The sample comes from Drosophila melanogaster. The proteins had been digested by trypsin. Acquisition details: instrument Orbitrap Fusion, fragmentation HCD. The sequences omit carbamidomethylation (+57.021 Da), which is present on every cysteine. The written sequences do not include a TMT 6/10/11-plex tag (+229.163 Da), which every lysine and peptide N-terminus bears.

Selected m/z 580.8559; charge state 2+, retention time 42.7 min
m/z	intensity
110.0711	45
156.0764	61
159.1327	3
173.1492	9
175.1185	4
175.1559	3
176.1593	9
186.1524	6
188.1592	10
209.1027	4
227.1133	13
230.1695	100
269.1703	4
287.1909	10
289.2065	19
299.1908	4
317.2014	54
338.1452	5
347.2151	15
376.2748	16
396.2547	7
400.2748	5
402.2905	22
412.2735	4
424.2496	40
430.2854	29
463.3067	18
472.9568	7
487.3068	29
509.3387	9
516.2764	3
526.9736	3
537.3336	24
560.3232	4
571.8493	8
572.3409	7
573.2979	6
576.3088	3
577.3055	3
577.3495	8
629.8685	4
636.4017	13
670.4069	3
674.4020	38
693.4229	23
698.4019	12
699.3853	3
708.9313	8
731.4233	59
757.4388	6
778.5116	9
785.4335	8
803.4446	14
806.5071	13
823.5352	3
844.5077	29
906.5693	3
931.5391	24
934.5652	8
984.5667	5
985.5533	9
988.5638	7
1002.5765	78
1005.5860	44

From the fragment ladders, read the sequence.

With a charge of 2+, the precursor at m/z 580.8559 amounts to 1159.697 Da as a neutral molecule.

y fragments, read from the C-terminus, starting with one water and one proton (19.018):
y1 376.2748: +357.2570 = K(+229.16)
y2 463.3067: +87.0319 = S
y3 577.3495: +114.0428 = N
y4 674.4020: +97.0525 = P
y5 731.4233: +57.0213 = G
y6 844.5077: +113.0844 = L/I
Delta mass, final y ion to intact peptide (MH+): 316.20 = S with the terminal +229.16

Here is the b series, read from the N-terminus and starting from a proton (1.007):
b1 317.2014: +316.1941 = S with the terminal +229.16
b2 430.2854: +113.0840 = L/I
b3 487.3068: +57.0214 = G
b5 698.4019: +211.0951 = possibly N + P (order not shown)
b6 785.4335: +87.0316 = S
Whole peptide (MH+, less water) minus the last b ion: 357.26 = K(+229.16)

The assignment is SLGPNSK, and calculation gives its mass as 1159.697 Da. These steps cannot tell L from I.

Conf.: firm
Annotation: tag ion (230.1695), y_5 (731.4233), b_1 (317.2014), y_4 (674.4020), b_2 (430.2854), y_6 (844.5077), b_3 (487.3068), a_2 (402.2905), a_1 (289.2065), y_2 (463.3067), y_1 (376.2748), b_5 (698.4019), b_6 (785.4335), precursor-H2O 2+ (571.8493), y_3 (577.3495), precursor-NH3 2+ (572.3409), a_6 (757.4388), b_2-H2O (412.2735), y_3-NH3 (560.3232), a_5 (670.4069)